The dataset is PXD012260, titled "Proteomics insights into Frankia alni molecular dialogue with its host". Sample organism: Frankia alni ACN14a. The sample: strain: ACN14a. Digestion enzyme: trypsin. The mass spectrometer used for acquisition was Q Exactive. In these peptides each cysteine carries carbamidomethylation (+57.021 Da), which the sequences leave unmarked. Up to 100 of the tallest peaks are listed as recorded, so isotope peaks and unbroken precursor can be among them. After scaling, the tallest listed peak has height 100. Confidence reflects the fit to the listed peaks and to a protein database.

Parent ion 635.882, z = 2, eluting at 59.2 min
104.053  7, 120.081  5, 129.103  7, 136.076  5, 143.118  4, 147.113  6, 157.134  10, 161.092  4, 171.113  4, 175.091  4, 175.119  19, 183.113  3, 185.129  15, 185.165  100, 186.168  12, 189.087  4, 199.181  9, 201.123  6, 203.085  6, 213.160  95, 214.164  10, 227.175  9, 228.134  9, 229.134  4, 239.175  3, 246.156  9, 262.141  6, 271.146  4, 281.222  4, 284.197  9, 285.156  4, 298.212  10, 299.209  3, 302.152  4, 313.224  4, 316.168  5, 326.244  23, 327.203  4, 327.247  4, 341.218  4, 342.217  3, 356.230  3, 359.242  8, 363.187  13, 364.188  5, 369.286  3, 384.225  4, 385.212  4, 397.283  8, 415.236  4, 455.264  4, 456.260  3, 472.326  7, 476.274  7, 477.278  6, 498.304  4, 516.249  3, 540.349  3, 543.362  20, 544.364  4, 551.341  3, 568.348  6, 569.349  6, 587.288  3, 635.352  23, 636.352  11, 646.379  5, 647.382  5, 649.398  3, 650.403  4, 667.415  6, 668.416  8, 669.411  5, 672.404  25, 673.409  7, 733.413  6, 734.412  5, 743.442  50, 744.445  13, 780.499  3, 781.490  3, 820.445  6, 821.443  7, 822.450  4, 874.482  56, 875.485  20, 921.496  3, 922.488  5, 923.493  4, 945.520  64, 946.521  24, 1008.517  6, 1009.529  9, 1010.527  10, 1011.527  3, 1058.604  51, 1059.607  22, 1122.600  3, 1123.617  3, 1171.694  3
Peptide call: VLLAMAEALLAR
Estimated probability: 99%
Formula: C57H103N15O15S
Calculated mass: 1269.7479 Da
Protein: Gamma-glutamyl phosphate reductase (proA, Q0RPF2)
Position in protein: 21-32
Species: Frankia alni
Observed mass: 1269.749 Da
Peaks accounted for: 185.165 a2; 213.160 b2; 945.520 y9; 874.482 y8; 1058.604 y10; 743.442 y7; 672.404 y6; 946.521 y9 isotope; 326.244 b3; 1059.607 y10 isotope; 875.485 y8 isotope; 543.362 y5; 175.119 y1; 185.129 int(LA); 744.445 y7 isotope; 186.168 a2 isotope; 157.134 int(LA-CO); 214.164 b2 isotope; 298.212 int(LLA); 199.181 int(LL-CO); 246.156 y2; 227.175 int(LL); 397.283 b4; 359.242 y3; 673.409 y6 isotope; 472.326 y4; 104.053 immonium M; 203.085 int(AM); 316.168 int(LAM); 327.247 b3 isotope; 175.091 int(AM-CO); 544.364 y5 isotope; 342.217 y3-NH3; 1171.694 y11; 369.286 a4
Probably co-isolated: VLGGLGVAIISTSSGLLTDK, charge 3, m/z 634.37; its peaks: 147.113 y1; 262.141 y2; 327.203 b4; 363.187 y3; 476.274 y4; 646.379 y6; 667.415 b8; 733.413 y7; 780.499 b9; 820.445 y8; 921.496 y9; 1008.517 y10